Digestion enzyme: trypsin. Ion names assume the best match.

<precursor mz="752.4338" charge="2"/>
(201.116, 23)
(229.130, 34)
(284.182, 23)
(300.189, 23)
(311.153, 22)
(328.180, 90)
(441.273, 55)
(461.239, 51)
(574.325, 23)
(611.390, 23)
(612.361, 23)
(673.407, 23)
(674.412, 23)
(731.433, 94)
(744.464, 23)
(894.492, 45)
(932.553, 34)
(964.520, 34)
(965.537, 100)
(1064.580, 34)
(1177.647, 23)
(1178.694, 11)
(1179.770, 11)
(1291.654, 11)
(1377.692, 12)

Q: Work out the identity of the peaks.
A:
* 461.239 = y4
* 574.325 = y5 +L
* 673.407 = y6 +V
* 964.520 = y9 +AYG
* 328.180 = b3 +DIV
* 441.273 = b4 +L
* 611.390 = b6 +VA
* 201.116 = a2
* 300.189 = a3

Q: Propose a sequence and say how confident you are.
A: DIVLVAYGVLGTQR [high, 99%]

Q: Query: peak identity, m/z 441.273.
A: The identity of the m/z 441.273 peak is b4: the first 4 residues (DIVL), charge 1+.

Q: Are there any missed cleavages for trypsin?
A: No missed sites.